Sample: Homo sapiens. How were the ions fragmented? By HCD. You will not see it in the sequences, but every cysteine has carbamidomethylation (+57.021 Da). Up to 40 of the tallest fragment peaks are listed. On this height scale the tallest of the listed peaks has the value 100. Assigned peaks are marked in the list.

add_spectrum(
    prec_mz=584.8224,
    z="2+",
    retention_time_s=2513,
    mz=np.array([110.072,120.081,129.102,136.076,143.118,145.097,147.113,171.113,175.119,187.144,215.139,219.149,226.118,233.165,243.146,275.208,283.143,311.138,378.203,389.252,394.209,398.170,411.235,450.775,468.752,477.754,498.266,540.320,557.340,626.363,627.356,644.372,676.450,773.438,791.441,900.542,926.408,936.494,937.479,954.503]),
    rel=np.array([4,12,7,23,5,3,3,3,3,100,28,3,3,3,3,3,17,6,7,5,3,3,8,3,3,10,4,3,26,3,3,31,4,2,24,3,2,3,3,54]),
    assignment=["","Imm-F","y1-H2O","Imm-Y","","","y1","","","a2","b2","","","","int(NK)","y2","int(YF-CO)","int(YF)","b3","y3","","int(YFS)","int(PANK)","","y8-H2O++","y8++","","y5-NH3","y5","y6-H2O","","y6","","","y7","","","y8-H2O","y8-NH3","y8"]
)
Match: TIYFSPANKK
Certainty: 99%
Formula: C55H85N13O15; Calculated mass: 1167.6288 Da; Mass error: +1.2 ppm; Bond coverage: 7 of 9; Protein: Protein disulfide-isomerase A3 (PDIA3, P30101); Protein positions: 452-461; Organism: Homo sapiens; Observed mass: 1167.630 Da